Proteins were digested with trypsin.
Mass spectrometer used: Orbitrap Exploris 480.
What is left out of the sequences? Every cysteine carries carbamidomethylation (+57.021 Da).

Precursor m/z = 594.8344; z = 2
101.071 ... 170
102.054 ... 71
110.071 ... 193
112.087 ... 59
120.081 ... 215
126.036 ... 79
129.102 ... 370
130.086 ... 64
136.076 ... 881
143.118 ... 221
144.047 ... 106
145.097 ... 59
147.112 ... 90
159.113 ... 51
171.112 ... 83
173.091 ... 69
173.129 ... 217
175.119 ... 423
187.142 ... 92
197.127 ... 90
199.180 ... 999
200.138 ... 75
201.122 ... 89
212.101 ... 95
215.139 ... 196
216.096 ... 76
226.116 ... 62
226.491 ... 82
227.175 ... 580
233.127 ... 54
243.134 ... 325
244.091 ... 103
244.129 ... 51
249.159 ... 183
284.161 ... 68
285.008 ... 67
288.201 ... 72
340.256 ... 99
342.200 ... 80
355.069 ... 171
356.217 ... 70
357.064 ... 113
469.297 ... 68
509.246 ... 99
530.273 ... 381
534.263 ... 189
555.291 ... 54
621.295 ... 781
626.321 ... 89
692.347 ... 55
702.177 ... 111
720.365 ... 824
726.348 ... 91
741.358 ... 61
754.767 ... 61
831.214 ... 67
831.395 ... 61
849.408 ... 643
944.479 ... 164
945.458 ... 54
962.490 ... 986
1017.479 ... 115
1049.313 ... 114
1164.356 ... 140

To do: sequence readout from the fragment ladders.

The 2+ precursor at m/z 594.8344 corresponds to a neutral mass of 1187.654 Da.

y fragments, read from the C-terminus, starting with one water and one proton (19.018):
y1 175.119: +156.101 = R
y? 534.263: +359.144 = an unassigned stretch
y? 621.295: +87.032 = S
y? 720.365: +99.070 = V
y? 849.408: +129.043 = E
y? 962.490: +113.082 = L/I
Whole peptide (MH+) minus the last y ion: 226.17 = tentatively L/I + L/I

b ladder, read from the N-terminal end, beginning with a proton (1.007):
b2 227.175: +226.168 = tentatively L/I + L/I
b3 340.256: +113.081 = L/I

These steps get as far as [226.168 Da]LEVS[359.144 Da]R, leaving the gaps open. Mass does not tell L from I, so L stands for either.

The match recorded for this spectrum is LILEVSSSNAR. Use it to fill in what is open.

226.168 Da is LI, whose residues add up to 226.168.
359.144 Da is SSNA, whose residues add up to 359.144.
Whole peptide: calculated 1187.651 Da, measured 1187.654.

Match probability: 99%
Ion assignments: 175.119 = y1 +R, 534.263 = y5, 621.295 = y6 +S, 720.365 = y7 +V, 849.408 = y8 +E, 962.490 = y9 +L, 227.175 = b2 +LI, 340.256 = b3 +L, 831.395 = y8-H2O, 944.479 = y9-H2O, 945.458 = y9-NH3, 199.180 = a2, 215.139 = int. LE-CO, 243.134 = int. LE, 342.200 = int. LEV, 356.217 = int. ILE, 102.054 = E immonium, 112.087 = R-NH3 immonium